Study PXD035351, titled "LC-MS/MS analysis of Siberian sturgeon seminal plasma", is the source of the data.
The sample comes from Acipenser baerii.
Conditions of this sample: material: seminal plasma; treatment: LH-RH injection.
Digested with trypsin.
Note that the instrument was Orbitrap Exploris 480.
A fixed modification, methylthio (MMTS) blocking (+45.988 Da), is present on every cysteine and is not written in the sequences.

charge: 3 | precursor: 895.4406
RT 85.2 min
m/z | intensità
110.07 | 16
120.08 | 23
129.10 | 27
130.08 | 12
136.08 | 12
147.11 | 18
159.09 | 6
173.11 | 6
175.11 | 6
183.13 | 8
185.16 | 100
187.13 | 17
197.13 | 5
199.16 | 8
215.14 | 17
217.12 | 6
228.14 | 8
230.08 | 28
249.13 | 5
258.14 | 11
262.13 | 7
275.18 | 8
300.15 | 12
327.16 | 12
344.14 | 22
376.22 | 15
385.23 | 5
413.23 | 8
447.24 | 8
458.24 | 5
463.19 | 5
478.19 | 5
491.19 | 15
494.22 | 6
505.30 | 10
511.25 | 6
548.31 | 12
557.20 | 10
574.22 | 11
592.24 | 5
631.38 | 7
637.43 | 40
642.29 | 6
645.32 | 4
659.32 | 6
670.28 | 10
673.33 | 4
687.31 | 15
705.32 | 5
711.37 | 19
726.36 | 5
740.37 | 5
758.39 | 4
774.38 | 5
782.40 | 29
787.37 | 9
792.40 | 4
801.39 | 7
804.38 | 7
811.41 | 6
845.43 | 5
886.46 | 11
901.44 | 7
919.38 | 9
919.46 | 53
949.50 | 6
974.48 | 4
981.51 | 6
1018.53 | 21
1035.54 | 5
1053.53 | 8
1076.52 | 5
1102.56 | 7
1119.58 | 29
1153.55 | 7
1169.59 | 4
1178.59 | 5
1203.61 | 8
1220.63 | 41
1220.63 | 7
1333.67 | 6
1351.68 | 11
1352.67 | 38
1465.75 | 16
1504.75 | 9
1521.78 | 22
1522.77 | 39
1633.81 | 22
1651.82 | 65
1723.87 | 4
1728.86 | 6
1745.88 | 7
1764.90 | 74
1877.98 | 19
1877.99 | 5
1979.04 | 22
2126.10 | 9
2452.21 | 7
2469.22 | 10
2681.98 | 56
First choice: VIN[+0.9840]DN[+0.9840]FTIVEGLM[+15.9949]TTVHAYTATQK, 40%; VIN[+0.9840]DNFTIVEGLM[+15.9949]TTVHAYTATQK selected as M+1, 30%; VINDN[+0.9840]FTIVEGLM[+15.9949]TTVHAYTATQK selected as M+1, 10%; none of these, 20%
Measured neutral mass: 2683.300 Da
Labelled peaks (top candidate): immonium H at 110.07; immonium F at 120.08; immonium Y at 136.08; y1 at 147.11; a2 at 185.16; internal EGL at 300.15; internal IN[+0.9840]D at 344.14; y3 at 376.22; y5 at 548.31; y6 at 711.37; y7 at 782.40; y8 at 919.46; y18-H2O++ at 981.51; y9 at 1018.53; y10-NH3 at 1102.56; y10 at 1119.58; y11-NH3 at 1203.61; y11 at 1220.63